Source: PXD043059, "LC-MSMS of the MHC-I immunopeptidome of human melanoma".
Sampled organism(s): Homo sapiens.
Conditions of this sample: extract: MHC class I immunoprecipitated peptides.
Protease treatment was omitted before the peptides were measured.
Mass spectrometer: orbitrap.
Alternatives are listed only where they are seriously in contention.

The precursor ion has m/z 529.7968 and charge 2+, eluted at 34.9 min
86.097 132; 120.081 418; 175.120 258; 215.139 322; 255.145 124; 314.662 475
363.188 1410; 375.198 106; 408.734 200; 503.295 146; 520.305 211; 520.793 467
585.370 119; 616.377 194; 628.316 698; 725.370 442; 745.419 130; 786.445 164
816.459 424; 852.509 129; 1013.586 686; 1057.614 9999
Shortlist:
1) EIAELKAER (90%)
Modified residues: none; Molecular formula: C45H79N13O16; Calculated monoisotopic mass: 1057.5768 Da; Precursor mass error: +2.1 ppm; Matched intensity: 14%; Cleavages seen: 6 of 8
Annotated peaks: Imm-L/I (86.097) | y1 (175.120) | a2 (215.139) | y3 (375.198) | y7²⁺ (408.734) | y4 (503.295) | parent-H2O²⁺ (520.793) | y5 (616.377) | y6 (745.419) | y7 (816.459)